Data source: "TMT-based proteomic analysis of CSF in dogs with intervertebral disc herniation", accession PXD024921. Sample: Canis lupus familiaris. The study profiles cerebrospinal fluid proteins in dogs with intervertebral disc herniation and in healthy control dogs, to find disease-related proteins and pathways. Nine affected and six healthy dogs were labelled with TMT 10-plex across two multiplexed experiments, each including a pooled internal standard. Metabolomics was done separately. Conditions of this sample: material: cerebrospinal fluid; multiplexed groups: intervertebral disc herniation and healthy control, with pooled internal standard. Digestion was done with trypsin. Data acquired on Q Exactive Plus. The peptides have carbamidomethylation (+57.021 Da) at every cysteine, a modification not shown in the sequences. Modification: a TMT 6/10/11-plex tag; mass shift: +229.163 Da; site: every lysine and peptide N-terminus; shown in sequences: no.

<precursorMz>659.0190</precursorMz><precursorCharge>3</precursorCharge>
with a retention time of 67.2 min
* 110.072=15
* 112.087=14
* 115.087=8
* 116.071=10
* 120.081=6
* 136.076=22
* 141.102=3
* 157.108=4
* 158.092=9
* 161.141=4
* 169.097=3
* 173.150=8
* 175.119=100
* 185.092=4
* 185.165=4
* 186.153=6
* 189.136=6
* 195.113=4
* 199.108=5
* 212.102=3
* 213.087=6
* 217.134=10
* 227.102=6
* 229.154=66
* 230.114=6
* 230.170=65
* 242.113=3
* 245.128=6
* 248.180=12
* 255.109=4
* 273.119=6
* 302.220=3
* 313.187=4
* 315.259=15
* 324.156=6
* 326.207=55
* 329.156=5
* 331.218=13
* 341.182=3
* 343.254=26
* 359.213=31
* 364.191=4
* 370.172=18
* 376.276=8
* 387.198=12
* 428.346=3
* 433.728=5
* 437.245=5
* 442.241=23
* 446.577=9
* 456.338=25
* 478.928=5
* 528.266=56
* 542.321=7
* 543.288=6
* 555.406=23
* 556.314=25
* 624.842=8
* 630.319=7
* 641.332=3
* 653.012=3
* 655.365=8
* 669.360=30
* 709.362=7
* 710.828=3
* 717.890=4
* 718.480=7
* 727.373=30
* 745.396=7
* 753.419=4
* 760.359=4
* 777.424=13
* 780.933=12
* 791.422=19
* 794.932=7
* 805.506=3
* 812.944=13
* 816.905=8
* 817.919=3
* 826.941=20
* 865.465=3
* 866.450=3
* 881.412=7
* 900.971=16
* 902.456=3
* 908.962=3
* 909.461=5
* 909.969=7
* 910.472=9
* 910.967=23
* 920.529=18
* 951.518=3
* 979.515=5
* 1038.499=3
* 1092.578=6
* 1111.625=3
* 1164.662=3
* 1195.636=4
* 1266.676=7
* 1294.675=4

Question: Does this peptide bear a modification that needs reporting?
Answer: No.

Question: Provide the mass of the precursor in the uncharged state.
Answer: Subtract 1.00728 from the m/z and multiply the result by 3: 1974.035 Da.

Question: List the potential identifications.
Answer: LLVYSDGDRPSGVPDR
Probability: 0.99
Alternatives: none close

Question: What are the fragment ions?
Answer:
mz,ion
112.087,imm. R-NH3
136.076,imm. Y
157.108,y(1)-H2O
158.092,y(1)-NH3
175.119,y(1)
185.092,int PS
213.087,int PD
230.170,cleaved tag
242.113,int PSG
273.119,y(2)-NH3
315.259,a(1)
329.156,int GDR
341.182,int PSGV
343.254,b(1)
364.191,y(7) 2+
370.172,y(3)-NH3
387.198,y(3)
428.346,a(2)
433.728,y(8)-NH3 2+
442.241,y(8) 2+
456.338,b(2)
528.266,y(10) 2+
543.288,y(5)
555.406,b(3)
624.842,b(9) 2+
630.319,y(6)
653.012,parent-H2O 3+
709.362,y(7)-H2O
710.828,y(13) 2+
727.373,y(7)
745.396,b(12) 2+
760.359,y(14) 2+
794.932,b(13) 2+
805.506,b(5)
816.905,y(15) 2+
865.465,y(8)-H2O
866.450,y(8)-NH3
900.971,b(15) 2+
920.529,b(6)
1038.499,y(10)-NH3
1092.578,b(8)

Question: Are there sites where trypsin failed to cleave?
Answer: It has none.

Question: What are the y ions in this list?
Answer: y1, y3, y5, y6, y7, y8, y10, y13, y14 and y15.

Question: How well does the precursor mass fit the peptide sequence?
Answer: The m/z calculates to 659.0197, so the error is -1.1 ppm.

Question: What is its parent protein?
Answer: Ig-like domain-containing protein (A0A8C0P0P9), residues 101 to 116; the same sequence is also encoded elsewhere (other genes: 5).